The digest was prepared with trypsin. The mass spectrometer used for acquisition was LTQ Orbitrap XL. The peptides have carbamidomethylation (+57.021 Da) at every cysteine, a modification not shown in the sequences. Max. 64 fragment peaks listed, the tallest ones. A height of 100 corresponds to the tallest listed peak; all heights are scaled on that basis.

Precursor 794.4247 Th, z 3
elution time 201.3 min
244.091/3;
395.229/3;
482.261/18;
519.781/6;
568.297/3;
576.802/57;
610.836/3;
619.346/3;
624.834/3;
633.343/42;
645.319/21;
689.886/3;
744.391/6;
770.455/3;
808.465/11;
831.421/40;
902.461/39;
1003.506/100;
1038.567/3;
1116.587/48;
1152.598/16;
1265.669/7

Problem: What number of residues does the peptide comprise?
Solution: The peptide is 21 residues long.

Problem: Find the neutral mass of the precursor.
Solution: That works out to 2380.252 Da: (m/z − 1.00728) × 3.

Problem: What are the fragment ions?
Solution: internal EN 244.091 | y3 395.229 | y4 482.261 | b9(2+) 519.781 | b10(2+) 576.802 | b11-17(2+) 624.834 | b11(2+) 633.343 | y5 645.319 | b12(2+) 689.886 | y6 744.391 | b7 808.465 | y7 831.421 | y8 902.461 | y9 1003.506 | y10 1116.587 | b10 1152.598 | b11 1265.669

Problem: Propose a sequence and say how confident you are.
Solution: KHQSLTLTENLLTASVYSFTK
P(correct): 99%